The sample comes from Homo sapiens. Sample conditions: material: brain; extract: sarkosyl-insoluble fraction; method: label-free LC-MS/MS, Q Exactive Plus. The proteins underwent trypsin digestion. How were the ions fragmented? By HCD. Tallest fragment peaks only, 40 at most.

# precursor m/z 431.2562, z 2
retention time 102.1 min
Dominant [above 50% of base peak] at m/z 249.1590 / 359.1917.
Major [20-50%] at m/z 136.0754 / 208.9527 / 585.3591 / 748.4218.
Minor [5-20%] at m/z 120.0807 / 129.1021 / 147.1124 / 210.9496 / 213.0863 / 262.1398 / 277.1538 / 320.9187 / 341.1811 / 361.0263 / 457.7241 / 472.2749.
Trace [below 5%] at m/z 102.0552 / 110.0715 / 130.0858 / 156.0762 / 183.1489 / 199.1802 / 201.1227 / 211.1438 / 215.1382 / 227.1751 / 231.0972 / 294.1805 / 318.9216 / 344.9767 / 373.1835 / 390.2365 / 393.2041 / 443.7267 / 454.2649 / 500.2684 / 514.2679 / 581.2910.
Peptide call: IYLLPDK
Probability: 99%
Formula: C42H68N8O11; Calculated monoisotopic mass: 860.5008 Da; Explained intensity: 74%; Bonds covered: 6 of 6; Source protein: Synaptotagmin-7 (SYT7, O43581); Position in protein: 177-183
Peak identities: 129.1021 (y1-H2O), 130.0858 (y1-NH3), 136.0754 (imm(Y)), 147.1124 (y1), 183.1489 (int. LP-CO), 199.1802 (int. LL-CO), 211.1438 (int. LP), 213.0863 (int. PD), 227.1751 (int. LL), 249.1590 (a2), 262.1398 (y2), 277.1538 (b2), 341.1811 (y3-H2O), 359.1917 (y3), 390.2365 (b3), 454.2649 (y4-H2O), 472.2749 (y4), 585.3591 (y5), 748.4218 (y6)